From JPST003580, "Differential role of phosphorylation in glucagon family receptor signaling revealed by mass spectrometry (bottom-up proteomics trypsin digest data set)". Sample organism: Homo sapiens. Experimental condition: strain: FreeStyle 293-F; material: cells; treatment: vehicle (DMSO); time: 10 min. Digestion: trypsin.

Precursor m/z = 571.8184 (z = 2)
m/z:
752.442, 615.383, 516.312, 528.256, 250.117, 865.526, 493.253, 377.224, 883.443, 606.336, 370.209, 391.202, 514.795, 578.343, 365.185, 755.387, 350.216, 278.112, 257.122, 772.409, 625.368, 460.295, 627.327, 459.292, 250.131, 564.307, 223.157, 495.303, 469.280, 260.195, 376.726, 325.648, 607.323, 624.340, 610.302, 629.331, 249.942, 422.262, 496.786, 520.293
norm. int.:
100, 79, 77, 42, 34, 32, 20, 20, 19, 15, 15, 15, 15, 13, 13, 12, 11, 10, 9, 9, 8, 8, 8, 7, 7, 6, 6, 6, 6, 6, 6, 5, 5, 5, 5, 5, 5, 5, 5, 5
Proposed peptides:
#1 NYIHVGAQLK (99%)
Precursor error: -1.9 ppm
Intensity explained: 71%
Cleavages seen: 8 of 9
Protein match: Unconventional myosin-Id (MYO1D, O94832)
Position in protein: 229-238
Protein's organism: Homo sapiens
Termini: one end was not made by the enzyme
Order not fixed by the main ion series: L9-K10
Peaks accounted for:
260.195 y2 +LK
459.292 y4 +AQ
516.312 y5 +G
615.383 y6 +V
752.442 y7 +H
376.726 y7 2+
865.526 y8 +I
514.795 y9 2+ +Y
278.112 b2 +NY
391.202 b3 +I
528.256 b4 +H
627.327 b5 +V
755.387 b7 +GA
883.443 b8 +Q
610.302 b5-NH3
250.117 a2
370.209 int(GAQL)